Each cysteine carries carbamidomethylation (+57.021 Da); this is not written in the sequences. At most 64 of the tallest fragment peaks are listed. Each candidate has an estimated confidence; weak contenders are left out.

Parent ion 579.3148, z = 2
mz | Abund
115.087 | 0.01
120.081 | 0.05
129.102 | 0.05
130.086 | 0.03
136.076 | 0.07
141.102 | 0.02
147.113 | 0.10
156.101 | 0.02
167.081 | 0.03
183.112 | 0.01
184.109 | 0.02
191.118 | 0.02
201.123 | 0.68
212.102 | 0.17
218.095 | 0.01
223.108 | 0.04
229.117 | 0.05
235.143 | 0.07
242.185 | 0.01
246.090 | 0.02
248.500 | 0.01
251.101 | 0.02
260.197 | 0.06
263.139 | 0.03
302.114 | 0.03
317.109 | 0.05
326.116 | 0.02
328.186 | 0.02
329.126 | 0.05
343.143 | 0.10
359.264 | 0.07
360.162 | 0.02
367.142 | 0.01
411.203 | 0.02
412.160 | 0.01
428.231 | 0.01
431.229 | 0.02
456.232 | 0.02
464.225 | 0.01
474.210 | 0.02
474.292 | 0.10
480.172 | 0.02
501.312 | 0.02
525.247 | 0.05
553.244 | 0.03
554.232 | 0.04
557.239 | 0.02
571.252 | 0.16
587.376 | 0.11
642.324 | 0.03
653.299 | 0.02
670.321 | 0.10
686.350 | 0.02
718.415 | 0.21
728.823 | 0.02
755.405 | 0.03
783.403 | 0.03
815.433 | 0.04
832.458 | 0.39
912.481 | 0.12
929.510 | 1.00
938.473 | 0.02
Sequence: DIPNMLDVLK [99%]
Mods: none; Molecular formula: C51H88N12O16S; Explained intensity: 80%; Bonds covered: 8 of 9; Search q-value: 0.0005; Observed mass: 1156.615 Da
Fragment assignments:
y1-H2O	129.102
y1-NH3	130.086
y1	147.113
PN-CO internal	184.109
a2	201.123
PN internal	212.102
NM-CO internal	218.095
b2	229.117
y2-H2O	242.185
NM internal	246.090
y2	260.197
LDV internal	328.186
PNM internal	343.143
y3	359.264
y4	474.292
b5-H2O	553.244
b5-NH3	554.232
b5	571.252
y5	587.376
PNMLDV internal	670.321
y6	718.415
y7-NH3	815.433
y7	832.458
y8-NH3	912.481
y8	929.510

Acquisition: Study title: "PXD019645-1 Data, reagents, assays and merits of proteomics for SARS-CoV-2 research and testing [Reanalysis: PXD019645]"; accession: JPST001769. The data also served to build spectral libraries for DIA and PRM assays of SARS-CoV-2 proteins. Digestion protease: trypsin. Data acquired on Orbitrap Fusion Lumos.